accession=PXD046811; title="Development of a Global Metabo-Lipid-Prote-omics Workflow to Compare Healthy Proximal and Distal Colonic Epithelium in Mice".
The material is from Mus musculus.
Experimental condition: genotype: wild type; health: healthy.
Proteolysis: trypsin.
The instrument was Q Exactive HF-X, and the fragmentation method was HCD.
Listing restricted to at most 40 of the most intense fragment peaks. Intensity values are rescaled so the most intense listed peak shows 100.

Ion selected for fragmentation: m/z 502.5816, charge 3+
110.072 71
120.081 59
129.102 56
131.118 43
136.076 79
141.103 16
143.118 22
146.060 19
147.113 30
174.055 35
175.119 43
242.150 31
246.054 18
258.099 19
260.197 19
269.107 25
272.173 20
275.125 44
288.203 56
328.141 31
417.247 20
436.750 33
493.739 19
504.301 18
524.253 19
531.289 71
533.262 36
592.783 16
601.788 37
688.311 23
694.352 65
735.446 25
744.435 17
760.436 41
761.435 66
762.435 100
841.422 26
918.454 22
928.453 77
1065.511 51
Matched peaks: 175.119 y1; 288.203 y2; 417.247 y3; 531.289 y4; 694.352 y5; 841.422 y6; 928.453 y7; 1065.511 y8; 533.262 y8^2; 601.788 y9^2; 524.253 y8-H2O^2; 592.783 y9-H2O^2; 688.311 y10-NH3^2; 275.125 internal HH; 328.141 internal W[+3.9949]H; 110.072 imm. H; 120.081 imm. F; 136.076 imm. Y
Peptide: IW[+3.9949]HHSFYNELR
Confidence in the match: high, 90%
Modified residues: oxidation to kynurenine on W2; Matched intensity: 54%; Bonds covered: 9 of 10; Residues the ladder does not order: I1-W2